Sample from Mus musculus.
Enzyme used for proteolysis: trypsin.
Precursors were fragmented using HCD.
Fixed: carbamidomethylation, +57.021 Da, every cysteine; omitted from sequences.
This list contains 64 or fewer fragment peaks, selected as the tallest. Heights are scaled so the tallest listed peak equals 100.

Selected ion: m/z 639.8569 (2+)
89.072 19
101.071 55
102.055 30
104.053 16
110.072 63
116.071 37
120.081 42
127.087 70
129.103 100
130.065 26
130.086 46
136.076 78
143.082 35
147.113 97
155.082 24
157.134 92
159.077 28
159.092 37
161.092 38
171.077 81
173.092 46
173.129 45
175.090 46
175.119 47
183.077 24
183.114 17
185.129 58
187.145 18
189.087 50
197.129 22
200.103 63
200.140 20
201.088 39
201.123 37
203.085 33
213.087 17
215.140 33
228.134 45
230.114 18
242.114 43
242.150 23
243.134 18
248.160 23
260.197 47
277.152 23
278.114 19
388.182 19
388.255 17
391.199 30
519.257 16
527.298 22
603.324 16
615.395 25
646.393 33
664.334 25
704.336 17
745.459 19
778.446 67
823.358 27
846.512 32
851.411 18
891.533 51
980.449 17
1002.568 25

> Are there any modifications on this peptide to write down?
No modification to report.

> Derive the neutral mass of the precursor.
A neutral mass of 1277.699 Da follows from (m/z − 1.00728) × 2.

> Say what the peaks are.
147.113 = y1, 260.197 = y2, 388.255 = y3, 778.446 = y6, 891.533 = y7, 189.087 = b2, 388.182 = b4, 664.334 = b6, 129.103 = y1-H2O, 130.086 = y1-NH3, 1002.568 = y8-NH3, 171.077 = b2-H2O, 242.114 = b3-H2O, 161.092 = a2, 391.199 = int(LYN), 519.257 = int(QLYN), 101.071 = imm Q, 136.076 = imm Y

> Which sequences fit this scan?
STAQLYNLQLK - 99%

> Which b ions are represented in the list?
b2, b4 and b6.

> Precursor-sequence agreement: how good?
The expected m/z is 639.8563, making the error +1.0 ppm.